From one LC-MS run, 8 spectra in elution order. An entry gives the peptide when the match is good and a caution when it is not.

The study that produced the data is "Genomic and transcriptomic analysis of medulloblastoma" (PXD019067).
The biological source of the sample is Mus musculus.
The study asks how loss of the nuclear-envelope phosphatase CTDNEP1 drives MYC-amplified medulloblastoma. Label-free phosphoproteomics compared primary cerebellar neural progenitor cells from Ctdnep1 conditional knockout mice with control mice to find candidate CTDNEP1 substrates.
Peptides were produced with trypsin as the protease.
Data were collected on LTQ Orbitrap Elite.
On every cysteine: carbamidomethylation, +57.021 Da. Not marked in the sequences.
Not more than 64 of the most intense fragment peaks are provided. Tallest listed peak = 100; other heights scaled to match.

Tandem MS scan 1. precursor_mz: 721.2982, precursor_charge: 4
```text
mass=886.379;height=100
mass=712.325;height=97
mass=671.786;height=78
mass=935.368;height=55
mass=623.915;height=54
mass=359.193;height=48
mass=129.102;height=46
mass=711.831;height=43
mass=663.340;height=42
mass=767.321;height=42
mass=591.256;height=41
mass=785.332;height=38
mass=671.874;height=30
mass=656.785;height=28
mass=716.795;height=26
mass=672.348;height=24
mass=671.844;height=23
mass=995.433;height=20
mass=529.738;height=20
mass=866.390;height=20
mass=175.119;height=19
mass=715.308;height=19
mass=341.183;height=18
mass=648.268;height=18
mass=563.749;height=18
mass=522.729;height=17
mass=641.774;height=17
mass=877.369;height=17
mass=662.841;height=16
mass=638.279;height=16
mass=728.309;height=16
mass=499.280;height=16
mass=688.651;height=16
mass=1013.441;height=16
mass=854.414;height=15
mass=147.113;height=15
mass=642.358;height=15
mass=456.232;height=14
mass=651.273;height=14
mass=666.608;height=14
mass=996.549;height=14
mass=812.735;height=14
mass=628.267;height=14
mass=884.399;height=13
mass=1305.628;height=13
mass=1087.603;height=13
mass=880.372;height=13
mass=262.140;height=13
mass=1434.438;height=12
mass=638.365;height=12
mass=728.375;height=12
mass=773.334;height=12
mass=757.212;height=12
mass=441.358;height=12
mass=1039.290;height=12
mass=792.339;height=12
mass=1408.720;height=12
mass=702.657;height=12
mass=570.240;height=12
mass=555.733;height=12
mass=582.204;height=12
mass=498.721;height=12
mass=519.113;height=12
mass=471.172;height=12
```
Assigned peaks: y1 +K = 147.113, y2 +D = 262.140, y3 +P = 359.193, y15²⁺ = 935.368, y15³⁺ = 623.915, b7 = 785.332, b8 +V = 884.399, b9 +E = 1013.441, y1-H2O = 129.102, y3-H2O = 341.183, y9-H3PO4²⁺ = 522.729, y13-H3PO4²⁺ = 773.334, y15-H3PO4²⁺ = 886.379, b6-H2O = 638.279, b7-H2O = 767.321, b8-H2O = 866.390, b9-H2O = 995.433, p-H2O⁴⁺ = 716.795, internal PEDE = 471.172, internal PEDEV = 570.240, internal PEDEEK = 728.309
Peptide matches:
1) EGKPEDEVEPEDEEKS(+79.97)DEDEKPDK | 90%

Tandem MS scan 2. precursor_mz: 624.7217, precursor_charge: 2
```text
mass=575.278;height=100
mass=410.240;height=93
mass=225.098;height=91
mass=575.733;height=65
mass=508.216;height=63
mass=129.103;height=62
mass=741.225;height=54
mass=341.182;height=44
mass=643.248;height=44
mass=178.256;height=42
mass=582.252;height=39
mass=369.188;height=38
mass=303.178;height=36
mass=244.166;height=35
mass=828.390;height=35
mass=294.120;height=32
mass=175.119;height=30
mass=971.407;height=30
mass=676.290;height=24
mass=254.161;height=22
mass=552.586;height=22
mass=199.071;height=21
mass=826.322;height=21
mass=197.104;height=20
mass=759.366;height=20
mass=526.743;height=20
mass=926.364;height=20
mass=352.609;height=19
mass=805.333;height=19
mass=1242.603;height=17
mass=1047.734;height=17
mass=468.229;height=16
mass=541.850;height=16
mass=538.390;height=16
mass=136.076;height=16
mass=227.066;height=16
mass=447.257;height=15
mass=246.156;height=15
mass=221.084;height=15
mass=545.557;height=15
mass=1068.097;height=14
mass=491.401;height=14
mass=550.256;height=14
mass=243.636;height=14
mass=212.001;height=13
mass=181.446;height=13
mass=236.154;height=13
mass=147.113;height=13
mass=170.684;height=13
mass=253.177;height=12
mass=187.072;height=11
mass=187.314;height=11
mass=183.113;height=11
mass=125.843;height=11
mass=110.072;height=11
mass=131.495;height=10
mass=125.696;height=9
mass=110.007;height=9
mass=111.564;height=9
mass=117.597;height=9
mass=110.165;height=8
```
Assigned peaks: y1 +K = 147.113, y2 +P = 244.166, y4 +PS(+79.97) = 508.216, b2 +SH = 225.098, b6 = 741.225, y1-H2O = 129.103, y4-H3PO4 = 410.240, y7-H3PO4 = 759.366, y8-H3PO4 = 926.364, b3-H3PO4 = 294.120, b6-H3PO4 = 643.248, a2 = 197.104, p-H3PO4²⁺ = 575.733, Imm-H = 110.072
Peptide matches:
1) SHS(+79.97)FSDPS(+79.97)PK | 98%

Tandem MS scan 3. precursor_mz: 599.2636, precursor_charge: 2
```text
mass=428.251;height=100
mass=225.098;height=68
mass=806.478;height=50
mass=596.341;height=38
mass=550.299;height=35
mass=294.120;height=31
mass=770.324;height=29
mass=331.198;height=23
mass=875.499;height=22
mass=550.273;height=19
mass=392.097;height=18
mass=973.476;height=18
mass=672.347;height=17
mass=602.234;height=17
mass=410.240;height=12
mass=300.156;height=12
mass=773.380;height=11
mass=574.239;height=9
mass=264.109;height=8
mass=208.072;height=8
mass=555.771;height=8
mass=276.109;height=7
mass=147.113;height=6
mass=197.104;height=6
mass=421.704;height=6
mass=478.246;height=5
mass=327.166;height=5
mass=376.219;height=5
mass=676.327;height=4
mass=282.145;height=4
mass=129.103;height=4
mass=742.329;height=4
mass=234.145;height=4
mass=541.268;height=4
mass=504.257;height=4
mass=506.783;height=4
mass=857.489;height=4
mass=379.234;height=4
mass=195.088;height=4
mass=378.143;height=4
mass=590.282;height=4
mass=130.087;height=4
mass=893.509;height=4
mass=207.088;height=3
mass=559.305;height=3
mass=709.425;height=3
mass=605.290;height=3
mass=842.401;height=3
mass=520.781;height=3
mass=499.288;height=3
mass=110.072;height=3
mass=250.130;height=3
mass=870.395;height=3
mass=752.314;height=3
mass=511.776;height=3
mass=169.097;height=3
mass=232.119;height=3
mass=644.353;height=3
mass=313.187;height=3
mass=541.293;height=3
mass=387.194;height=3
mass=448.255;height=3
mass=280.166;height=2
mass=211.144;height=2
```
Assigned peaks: y1 +K = 147.113, y4 +TGA = 376.219, y6 +ND = 605.290, y7 +A = 676.327, y8 +P = 773.380, y8²⁺ = 387.194, y1-H2O = 129.103, y1-NH3 = 130.087, y9-H3PO4 = 842.401, y9-H3PO4²⁺ = 421.704, y10-H3PO4²⁺ = 478.246, b4-H3PO4 = 327.166, p-H3PO4²⁺ = 550.273
Peptide matches:
1) SGLS(+79.97)PANDTGAK | 90%

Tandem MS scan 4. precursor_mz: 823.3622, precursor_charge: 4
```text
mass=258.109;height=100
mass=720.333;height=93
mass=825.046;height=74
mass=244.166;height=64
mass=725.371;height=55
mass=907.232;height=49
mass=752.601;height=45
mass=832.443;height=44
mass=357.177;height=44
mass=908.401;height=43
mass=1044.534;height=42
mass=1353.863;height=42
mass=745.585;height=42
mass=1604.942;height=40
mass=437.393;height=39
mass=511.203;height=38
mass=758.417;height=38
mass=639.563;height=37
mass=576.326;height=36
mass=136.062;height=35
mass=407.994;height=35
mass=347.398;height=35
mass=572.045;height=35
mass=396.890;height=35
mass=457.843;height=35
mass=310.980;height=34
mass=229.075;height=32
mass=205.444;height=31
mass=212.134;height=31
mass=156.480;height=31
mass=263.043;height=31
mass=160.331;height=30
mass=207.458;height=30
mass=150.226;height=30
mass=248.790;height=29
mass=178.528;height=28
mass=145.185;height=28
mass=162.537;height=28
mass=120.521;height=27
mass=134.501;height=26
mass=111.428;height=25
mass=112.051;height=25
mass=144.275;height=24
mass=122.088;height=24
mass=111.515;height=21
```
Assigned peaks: y2 +PK = 244.166, y6 = 720.333, b3 +ADA = 258.109, b4 +V = 357.177
Peptide matches:
1) ADAVLGEAHHHSDHHTGQTHGPPT(+79.97)PPTT(+79.97)PK | 20%
2) ADAVLGEAHHHSDHHTGQT(+79.97)HGPPTPPTT(+79.97)PK | 10%
3) ADAVLGEAHHHS(+79.97)DHHTGQTHGPPTPPTT(+79.97)PK | 10%
4) ADAVLGEAHHHSDHHT(+79.97)GQTHGPPTPPTT(+79.97)PK | 5%
Too few site-determining ions to place the modification firmly.

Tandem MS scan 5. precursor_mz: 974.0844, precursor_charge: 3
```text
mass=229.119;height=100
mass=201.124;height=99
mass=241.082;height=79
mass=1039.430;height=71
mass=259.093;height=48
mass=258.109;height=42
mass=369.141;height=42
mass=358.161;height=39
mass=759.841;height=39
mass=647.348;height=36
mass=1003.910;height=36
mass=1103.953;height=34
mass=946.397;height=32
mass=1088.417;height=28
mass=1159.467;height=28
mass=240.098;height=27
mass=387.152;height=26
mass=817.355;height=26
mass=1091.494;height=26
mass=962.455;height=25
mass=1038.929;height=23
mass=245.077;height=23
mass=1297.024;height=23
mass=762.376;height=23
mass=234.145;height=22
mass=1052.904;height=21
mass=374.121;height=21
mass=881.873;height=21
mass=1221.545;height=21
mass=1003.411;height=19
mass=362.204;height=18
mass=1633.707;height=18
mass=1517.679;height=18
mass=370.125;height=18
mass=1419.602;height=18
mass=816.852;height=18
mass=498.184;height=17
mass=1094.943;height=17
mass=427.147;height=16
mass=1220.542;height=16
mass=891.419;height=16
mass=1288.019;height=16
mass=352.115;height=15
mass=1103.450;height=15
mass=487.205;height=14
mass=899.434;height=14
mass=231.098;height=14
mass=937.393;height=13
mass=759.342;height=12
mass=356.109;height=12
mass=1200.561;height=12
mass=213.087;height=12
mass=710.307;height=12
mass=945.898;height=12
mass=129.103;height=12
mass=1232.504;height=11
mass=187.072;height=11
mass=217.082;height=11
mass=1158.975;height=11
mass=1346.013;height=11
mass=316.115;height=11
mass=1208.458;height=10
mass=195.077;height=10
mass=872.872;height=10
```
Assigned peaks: y9 = 899.434, y12 +DSV = 1200.561
Peptide matches:
1) TS(+79.97)PADHGGSVGSESGGSAVDSVAGEHSVSGR | 25%
2) T(+79.97)SPADHGGSVGSESGGSAVDSVAGEHSVSGR | 15%
3) TSPADHGGS(+79.97)VGSESGGSAVDSVAGEHSVSGR | 5%
4) TSPADHGGSVGSESGGS(+79.97)AVDSVAGEHSVSGR | 5%
Too few site-determining ions to place the modification firmly.

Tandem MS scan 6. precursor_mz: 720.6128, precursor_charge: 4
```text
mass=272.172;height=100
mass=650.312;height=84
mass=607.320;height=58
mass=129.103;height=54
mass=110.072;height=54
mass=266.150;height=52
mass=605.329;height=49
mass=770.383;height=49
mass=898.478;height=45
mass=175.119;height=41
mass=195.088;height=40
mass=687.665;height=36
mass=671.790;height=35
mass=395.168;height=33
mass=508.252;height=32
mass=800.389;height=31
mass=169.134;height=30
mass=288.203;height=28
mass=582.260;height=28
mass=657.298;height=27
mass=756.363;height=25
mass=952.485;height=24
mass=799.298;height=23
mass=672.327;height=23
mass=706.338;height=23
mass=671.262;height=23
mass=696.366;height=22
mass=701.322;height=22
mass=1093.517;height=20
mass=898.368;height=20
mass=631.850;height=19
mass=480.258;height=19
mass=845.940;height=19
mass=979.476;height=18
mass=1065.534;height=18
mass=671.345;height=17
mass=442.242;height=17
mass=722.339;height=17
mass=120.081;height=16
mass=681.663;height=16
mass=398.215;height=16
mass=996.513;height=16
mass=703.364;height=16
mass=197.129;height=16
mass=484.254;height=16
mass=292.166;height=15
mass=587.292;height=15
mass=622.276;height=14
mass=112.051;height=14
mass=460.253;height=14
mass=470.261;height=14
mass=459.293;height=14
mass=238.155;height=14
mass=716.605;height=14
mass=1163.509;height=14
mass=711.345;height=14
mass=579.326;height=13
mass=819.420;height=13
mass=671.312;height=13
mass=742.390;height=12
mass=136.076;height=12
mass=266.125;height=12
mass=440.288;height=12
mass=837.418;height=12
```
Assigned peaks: y4 = 459.293, y6 +DE = 703.364, y8 +FE = 979.476, y9 +N = 1093.517, b15²⁺ = 837.418, y1-H2O = 129.103, Imm-F = 120.081
Peptide matches:
1) VTRPNTS(+79.97)PEKPVSVTINFEDEPSKK | 35%
2) VTRPNT(+79.97)SPEKPVSVTINFEDEPSKK | 10%
3) VT(+79.97)RPNTSPEKPVSVTINFEDEPSKK | 5%
4) VTRPNTSPEKPVS(+79.97)VTINFEDEPSKK | 5%
Too few site-determining ions to place the modification firmly.

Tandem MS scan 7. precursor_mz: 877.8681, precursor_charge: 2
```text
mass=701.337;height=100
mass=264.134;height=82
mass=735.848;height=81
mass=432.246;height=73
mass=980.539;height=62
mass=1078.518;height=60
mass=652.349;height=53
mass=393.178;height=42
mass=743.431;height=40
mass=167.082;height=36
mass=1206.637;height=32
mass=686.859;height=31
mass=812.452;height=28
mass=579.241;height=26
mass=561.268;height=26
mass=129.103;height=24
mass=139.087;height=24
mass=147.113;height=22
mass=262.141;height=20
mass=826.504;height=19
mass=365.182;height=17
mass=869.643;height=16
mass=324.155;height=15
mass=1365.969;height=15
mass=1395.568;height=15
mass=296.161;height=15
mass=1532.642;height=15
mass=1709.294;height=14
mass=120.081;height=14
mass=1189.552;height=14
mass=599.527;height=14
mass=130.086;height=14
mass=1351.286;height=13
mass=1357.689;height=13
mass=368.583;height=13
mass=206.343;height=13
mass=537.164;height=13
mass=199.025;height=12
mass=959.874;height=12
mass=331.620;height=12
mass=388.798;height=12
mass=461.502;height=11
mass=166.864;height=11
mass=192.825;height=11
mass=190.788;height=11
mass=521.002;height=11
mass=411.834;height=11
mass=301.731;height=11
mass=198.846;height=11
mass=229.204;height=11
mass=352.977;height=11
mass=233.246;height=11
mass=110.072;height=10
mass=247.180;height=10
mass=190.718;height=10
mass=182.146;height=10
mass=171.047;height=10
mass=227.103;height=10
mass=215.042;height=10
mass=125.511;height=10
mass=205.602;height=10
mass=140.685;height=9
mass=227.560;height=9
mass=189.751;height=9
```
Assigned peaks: y1 +K = 147.113, y2 +D = 262.141, y4 +GL = 432.246, y7 +PTI = 743.431, y10 +PAS(+79.97) = 1078.518, y13²⁺ +PPE = 701.337, y1-H2O = 129.103, y1-NH3 = 130.086, y8-H3PO4 = 812.452, y10-H3PO4 = 980.539, y11-H2O = 1189.552, y12-H3PO4 = 1206.637, y13-H3PO4²⁺ = 652.349, y14-H3PO4²⁺ = 735.848, b6-H3PO4 = 579.241, internal PE = 227.103, internal PPE = 324.155
Peptide matches:
1) DAS(+79.97)PPEPAS(+79.97)PTIGLDK | 99%

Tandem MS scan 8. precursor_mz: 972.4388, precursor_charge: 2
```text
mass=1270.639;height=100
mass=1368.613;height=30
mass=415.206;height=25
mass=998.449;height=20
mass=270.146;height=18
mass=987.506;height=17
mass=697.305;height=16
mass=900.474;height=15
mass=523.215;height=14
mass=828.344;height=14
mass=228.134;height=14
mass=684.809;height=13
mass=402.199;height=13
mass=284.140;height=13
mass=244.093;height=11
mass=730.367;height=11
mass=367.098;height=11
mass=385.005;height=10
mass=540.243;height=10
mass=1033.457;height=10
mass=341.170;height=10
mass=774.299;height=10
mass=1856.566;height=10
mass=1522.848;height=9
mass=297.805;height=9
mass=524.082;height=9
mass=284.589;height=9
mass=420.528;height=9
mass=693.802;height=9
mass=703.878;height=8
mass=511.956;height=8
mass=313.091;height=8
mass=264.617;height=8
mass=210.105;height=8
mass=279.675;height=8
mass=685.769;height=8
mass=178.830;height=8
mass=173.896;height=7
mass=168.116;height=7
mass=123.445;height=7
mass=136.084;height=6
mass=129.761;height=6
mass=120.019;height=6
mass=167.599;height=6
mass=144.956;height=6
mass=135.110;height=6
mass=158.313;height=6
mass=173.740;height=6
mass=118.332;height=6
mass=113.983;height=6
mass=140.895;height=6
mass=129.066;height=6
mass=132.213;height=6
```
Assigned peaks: y6 = 697.305, y7 +M = 828.344, y9 +GL = 998.449, y12 +PWS = 1368.613, y12²⁺ = 684.809, b4 = 402.199, y4-H3PO4 = 415.206, y7-H3PO4 = 730.367, y9-H3PO4 = 900.474, y10-H3PO4 = 987.506, y12-H3PO4 = 1270.639, b3-H2O = 270.146, internal LN = 228.134, internal PW = 284.140
Peptide matches:
1) SSLNSSPWSGLMALGNS(+79.97)R | 90%